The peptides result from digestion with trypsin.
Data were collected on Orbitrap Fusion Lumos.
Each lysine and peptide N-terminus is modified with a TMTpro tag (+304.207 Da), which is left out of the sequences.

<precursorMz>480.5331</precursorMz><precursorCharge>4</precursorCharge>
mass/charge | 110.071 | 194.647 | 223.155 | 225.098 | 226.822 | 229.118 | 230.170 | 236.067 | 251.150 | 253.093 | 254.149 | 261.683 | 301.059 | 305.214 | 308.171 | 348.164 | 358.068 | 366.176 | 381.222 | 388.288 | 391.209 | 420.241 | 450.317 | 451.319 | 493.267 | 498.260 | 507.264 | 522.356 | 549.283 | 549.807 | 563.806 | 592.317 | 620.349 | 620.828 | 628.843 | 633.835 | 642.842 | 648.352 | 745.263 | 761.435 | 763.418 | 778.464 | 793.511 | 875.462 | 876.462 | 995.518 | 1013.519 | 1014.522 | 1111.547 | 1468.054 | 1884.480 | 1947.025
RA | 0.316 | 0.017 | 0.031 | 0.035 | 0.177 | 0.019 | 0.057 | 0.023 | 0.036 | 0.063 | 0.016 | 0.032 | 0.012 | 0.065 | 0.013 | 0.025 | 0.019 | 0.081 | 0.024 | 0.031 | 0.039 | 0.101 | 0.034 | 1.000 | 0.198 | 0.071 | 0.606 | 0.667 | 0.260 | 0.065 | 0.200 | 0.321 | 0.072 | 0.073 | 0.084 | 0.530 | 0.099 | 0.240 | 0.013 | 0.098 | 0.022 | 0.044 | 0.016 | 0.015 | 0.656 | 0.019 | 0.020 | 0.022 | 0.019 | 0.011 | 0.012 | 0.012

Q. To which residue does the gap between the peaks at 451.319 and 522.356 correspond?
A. The residue matching the gap of 71.037 is alanine (A), residue mass 71.037.

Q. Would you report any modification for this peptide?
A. No, none to report.

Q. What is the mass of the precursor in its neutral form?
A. 1918.103 Da, the result of (m/z minus 1.00728) times 4.

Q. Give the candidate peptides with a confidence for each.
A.
#1 DEVIDHLGTIAK (high)

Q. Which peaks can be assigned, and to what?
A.
- 451.319: y1
- 522.356: y2
- 261.683: y2 2+
- 793.511: y5
- 420.241: b1
- 549.283: b2
- 648.352: b3
- 761.435: b4
- 876.462: b5
- 1013.519: b6
- 507.264: b6 2+
- 563.806: b7 2+
- 592.317: b8 2+
- 642.842: b9 2+
- 995.518: b6-H2O
- 498.260: b6-H2O 2+
- 633.835: b9-H2O 2+
- 223.155: internal HL-CO
- 225.098: internal DH-CO
- 229.118: internal EV
- 251.150: internal HL
- 253.093: internal DH
- 308.171: internal HLG
- 366.176: internal IDH
- 110.071: imm H
- 305.214: tag ion
- 1014.522: b6 isotope

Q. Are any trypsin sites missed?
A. Count: 0.

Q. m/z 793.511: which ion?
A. Ion: y5. m/z: 793.511. Corresponds to the last 5 residues (GTIAK), charge 1+.

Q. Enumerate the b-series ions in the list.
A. b1, b2, b3, b4, b5, b6, b7, b8 and b9.